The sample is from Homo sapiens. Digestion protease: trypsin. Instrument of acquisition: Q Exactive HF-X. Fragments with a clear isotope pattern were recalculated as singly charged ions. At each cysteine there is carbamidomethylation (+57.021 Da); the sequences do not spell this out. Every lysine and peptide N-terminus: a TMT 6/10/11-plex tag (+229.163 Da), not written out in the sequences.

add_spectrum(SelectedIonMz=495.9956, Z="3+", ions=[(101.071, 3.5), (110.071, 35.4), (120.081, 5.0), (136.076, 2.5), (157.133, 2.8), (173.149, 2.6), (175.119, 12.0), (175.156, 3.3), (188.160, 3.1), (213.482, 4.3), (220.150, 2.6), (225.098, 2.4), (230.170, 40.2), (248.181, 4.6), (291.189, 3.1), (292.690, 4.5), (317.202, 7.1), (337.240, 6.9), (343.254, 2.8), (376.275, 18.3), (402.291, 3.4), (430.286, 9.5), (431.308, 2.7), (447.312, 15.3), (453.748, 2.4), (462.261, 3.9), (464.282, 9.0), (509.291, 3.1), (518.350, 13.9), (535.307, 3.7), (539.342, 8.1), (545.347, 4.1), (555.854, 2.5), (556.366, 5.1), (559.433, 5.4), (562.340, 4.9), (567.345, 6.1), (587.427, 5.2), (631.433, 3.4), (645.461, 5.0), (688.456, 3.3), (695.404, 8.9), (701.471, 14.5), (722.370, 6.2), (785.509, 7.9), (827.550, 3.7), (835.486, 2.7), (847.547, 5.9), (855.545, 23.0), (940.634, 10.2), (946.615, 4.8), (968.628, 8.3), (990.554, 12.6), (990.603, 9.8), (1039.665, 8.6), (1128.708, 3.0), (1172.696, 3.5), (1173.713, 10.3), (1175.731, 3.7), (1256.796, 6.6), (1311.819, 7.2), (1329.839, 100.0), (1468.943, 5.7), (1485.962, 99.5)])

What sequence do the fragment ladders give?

A neutral mass of 1484.965 Da follows from the precursor at m/z 495.9956 with charge 3+.

y fragments, read from the C-terminus, starting with one water and one proton (19.018):
y1 376.275: +357.257 = K(+229.16)
y2 447.312: +71.037 = A
y3 518.350: +71.038 = A
y4 631.433: +113.083 = L/I
y5 688.456: +57.023 = G
y6 785.509: +97.053 = P
How far from the last y ion to MH+? 700.46 = possibly K(+229.16) + N, after taking off the terminal +229.16 (order not shown)

b series, read from the N-terminus, beginning at a proton (1.007):
b1 587.427: +586.420 = K(+229.16) with the terminal +229.16
b2 701.471: +114.044 = N
b4 855.545: +154.074 = possibly G + P (order not shown)
b5 968.628: +113.083 = L/I
b6 1039.665: +71.037 = A
Gap from the last b ion to MH+ - H2O: 428.30 = possibly A + K(+229.16) (order not shown)

Calculated mass 1484.965 Da; matched peptide KNPGIAAK. Caveat: nothing in these steps tells L from I.

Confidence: near certain
Fragment ions: 230.170 = tag ion, 376.275 = y(1), 430.286 = y(2)-NH3, 447.312 = y(2), 518.350 = y(3), 555.854 = b(7)^2, 559.433 = a(1), 587.427 = b(1), 631.433 = y(4), 688.456 = y(5), 701.471 = b(2), 785.509 = y(6), 827.550 = a(4), 855.545 = b(4), 940.634 = a(5), 968.628 = b(5), 1039.665 = b(6), 1485.962 = parent